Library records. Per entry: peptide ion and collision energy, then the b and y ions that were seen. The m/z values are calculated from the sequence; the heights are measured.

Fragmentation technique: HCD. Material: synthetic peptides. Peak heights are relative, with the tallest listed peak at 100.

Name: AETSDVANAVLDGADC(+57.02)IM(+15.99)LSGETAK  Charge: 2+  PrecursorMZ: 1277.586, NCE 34
147.113   14 y1
201.087   8 b2
218.150   13 y2
302.135   5 b3
319.198   34 y3
448.240   10 y4
505.262   58 y5
592.294   100 y6
705.378   59 y7
958.448   7 b10

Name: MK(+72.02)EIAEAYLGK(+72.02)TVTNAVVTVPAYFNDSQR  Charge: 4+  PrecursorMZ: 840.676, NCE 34
175.119   3 y1
303.178   1 y2
323.167   1 b5 2+
332.164   10 b2
387.689   1 b6 2+
390.210   9 y3
423.207   1 b7 2+
461.206   11 b3
465.209   1 y7 2+
504.739   1 b8 2+
505.237   3 y4
549.254   13 y9 2+
561.281   1 b9 2+
574.291   6 b4
589.792   1 b10 2+
598.788   1 y10 2+
619.279   5 y5
645.328   4 b5
655.340   1 b17 3+
688.362   1 b18 3+
689.850   1 b11 2+
740.374   1 b12 2+
766.348   9 y6
774.370   6 b6
840.432   3 b14 2+
840.921   7 y15 2+
845.407   17 b7
929.411   11 y7
932.972   3 b16 2+
952.489   1 b25 3+
1000.448   7 y8
1008.471   10 b8
1091.561   1 y19 2+
1097.501   100 y9
1121.555   6 b9
1178.576   3 b10
1196.569   4 y10
1293.664   1 y23 2+
1297.617   8 y11
1378.692   1 b11
1396.686   6 y12
1479.740   1 b12
1495.754   1 y13
1566.791   1 y14
1680.834   1 y15
1781.882   1 y16

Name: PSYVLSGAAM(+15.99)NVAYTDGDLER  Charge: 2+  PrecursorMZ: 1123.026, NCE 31
175.119   55 y1
185.092   40 b2
304.162   11 y2
348.155   100 b3
417.246   28 y3
447.224   98 b4
560.308   18 b5
589.294   45 y5
647.340   20 b6
700.312   1 y12 2+
704.321   12 y6
704.361   10 b7
775.398   16 b8
805.369   26 y7
846.436   2 b9
899.917   7 y17 2+
968.432   32 y8
993.471   9 b10
1039.469   44 y9
1074.499   2 y20 2+
1107.514   7 b11
1138.537   12 y10
1206.582   1 b12
1252.580   20 y11
1399.616   3 y12
1470.653   15 y13
1541.690   16 y14
1598.712   4 y15
1685.744   9 y16
1798.828   3 y17
1897.896   1 y18

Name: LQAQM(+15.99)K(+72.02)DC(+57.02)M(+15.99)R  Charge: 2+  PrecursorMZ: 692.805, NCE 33
175.119   23 y1
242.150   100 b2
313.187   29 b3
322.154   6 y2
441.246   4 b4
588.281   2 b5
788.397   3 b6

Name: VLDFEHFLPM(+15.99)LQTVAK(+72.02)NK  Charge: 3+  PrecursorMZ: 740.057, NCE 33
147.113   17 y1
213.160   23 b2
261.156   43 y2
328.187   14 b3
461.272   35 y3
532.309   67 y4
549.785   10 b9 2+
609.332   24 y10 2+
623.302   5 b10 2+
631.377   34 y5
732.425   85 y6
741.357   37 b6
860.484   23 y7
888.425   49 b7
973.568   23 y8
1001.509   100 b8
1003.506   25 y16 2+
1217.656   11 y10
1245.597   22 b10
1358.681   4 b11

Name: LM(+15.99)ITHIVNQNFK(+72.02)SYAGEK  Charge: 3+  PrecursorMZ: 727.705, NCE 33
147.113   73 y1
261.127   28 b2
333.177   39 y3
363.204   13 b6 2+
374.211   14 b3
404.214   34 y4
533.789   14 b9 2+
567.277   32 y5
590.811   35 b10 2+
612.317   47 b5
654.309   100 y6
725.401   37 b6
824.470   27 b7
854.425   90 y7
938.513   16 b8
1001.494   38 y8
1115.537   23 y9

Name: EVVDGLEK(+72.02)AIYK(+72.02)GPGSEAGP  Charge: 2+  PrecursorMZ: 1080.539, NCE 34
116.071   47 y1
173.092   72 y2
229.118   36 b2
244.129   25 y3
614.278   64 y7
671.299   100 y8
871.416   18 y9
1013.515   33 b9

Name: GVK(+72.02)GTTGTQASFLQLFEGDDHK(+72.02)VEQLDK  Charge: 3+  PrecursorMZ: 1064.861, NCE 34
147.113   52 y1
157.097   39 b2
258.145   55 b5 2+
262.140   40 y2
357.213   98 b3
375.224   27 y3
414.235   22 b4
503.282   34 y4
632.325   60 y5
673.352   56 b7
731.393   25 y6
742.847   16 y12 2+
816.381   15 y13 2+
872.923   14 y14 2+
931.509   100 y7
1060.527   38 b11
1068.568   48 y8
1183.595   35 y9
1289.127   17 y22 2+
1355.644   61 y11
1409.680   19 b25 2+
1484.686   59 y12
1631.755   71 y13
1744.839   35 y14

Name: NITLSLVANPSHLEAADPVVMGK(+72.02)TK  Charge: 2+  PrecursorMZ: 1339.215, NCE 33
147.113   11 y1
228.134   34 b2
248.160   30 y2
329.182   26 b3
448.277   17 y3
505.298   42 y4
529.298   24 b5
636.339   52 y5
735.407   29 y6
741.451   15 b7
931.528   100 y8
1046.555   16 y9
1117.592   12 y10
1247.674   10 b12

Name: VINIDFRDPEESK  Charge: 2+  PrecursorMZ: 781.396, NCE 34
147.113   40 y1
213.160   48 b2
234.145   56 y2
327.203   56 b3
363.187   18 y3
504.243   15 y8 2+
561.757   4 y9 2+
589.283   98 y5
675.320   26 y11 2+
731.862   27 y12 2+
858.483   11 b7
860.411   9 y7
973.510   100 b8
1007.479   73 y8
1122.506   61 y9
1199.605   22 b10
1235.590   32 y10
1328.648   32 b11
1349.633   93 y11
1415.680   11 b12
1462.717   7 y12